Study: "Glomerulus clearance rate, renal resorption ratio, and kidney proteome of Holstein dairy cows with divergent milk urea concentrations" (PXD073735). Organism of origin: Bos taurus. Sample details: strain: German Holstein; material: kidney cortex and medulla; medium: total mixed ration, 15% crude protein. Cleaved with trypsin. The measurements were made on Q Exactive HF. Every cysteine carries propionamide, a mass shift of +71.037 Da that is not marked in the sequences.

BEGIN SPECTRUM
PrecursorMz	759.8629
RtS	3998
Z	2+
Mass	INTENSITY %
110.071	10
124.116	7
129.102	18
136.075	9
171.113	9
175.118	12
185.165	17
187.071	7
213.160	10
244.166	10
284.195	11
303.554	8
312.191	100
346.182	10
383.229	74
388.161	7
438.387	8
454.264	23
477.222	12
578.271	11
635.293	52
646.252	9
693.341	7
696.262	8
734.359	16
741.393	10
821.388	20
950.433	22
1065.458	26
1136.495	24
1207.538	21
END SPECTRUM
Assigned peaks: 175.118 y_1, 346.182 y_3, 477.222 y_4, 578.271 y_5, 635.293 y_6, 734.359 y_7, 821.388 y_8, 950.433 y_9, 1065.458 y_10, 1136.495 y_11, 1207.538 y_12, 312.191 b_3, 383.229 b_4, 454.264 b_5, 171.113 a_2, 284.195 a_3, 187.071 internal AD
What it could be:
#1 [Formyl]-GILAADESVGTMGNR [fairly high]
PTMs: formylation on the N-terminus | Molecular formula: C61H103N19O24S | Theoretical neutral mass: 1517.7144 Da | Error: -2.1 ppm | Share of listed intensity explained: 76% | Cleavages seen: 11 of 14 | From protein: Fructose-bisphosphate aldolase B (ALDOB, Q3T0S5) | Residues: 29-43 | Organism: Bos taurus